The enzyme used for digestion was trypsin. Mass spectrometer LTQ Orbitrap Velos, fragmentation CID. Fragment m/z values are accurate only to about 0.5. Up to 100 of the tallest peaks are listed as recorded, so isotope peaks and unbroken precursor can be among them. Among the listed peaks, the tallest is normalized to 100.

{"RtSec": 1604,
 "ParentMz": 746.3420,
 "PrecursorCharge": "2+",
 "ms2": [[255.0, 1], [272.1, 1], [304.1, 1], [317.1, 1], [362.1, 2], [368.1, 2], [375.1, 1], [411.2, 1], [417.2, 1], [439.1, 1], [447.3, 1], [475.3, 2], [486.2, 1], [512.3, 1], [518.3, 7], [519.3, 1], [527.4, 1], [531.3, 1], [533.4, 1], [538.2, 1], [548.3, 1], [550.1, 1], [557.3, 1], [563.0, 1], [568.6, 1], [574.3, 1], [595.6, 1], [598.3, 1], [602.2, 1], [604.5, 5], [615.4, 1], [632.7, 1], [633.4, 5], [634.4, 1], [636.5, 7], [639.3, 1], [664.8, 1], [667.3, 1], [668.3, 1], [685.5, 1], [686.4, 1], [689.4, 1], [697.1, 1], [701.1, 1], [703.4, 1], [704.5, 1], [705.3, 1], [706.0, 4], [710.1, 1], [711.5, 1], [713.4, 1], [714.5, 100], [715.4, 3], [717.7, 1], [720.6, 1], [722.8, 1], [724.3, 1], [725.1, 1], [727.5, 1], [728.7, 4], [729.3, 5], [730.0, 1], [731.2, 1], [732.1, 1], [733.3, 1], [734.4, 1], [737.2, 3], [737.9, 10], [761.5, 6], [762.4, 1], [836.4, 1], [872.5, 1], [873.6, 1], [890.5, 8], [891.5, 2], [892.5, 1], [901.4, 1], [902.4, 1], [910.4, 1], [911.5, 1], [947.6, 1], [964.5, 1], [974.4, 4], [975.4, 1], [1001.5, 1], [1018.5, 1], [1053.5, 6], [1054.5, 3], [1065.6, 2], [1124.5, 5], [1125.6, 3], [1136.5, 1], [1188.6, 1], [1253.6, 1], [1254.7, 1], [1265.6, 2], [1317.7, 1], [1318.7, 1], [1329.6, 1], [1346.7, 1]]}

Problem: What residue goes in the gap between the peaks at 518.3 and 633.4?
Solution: The residue matching the gap of 115.1 is aspartate (D), residue mass 115.0.

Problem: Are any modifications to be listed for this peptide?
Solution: Yes, as follows: oxidation on M3.

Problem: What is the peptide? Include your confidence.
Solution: GYM[+15.9949]AYEKDTLER
Confidence: 99%

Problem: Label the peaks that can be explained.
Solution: y4 518.3 | y5 633.4 | y6 761.5 | y7 890.5 | y8 1053.5 | y9 1124.5 | y10^2 636.5 | b8 974.4 | y4 13C 519.3 | y5 13C 634.4 | y6 13C 762.4 | y7 13C 891.5 | b8 13C 975.4 | y8 13C 1054.5 | y9 13C 1125.6

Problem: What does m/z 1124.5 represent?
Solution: That peak, m/z 1124.5, is y9: the last 9 residues (AYEKDTLER), charge 1+.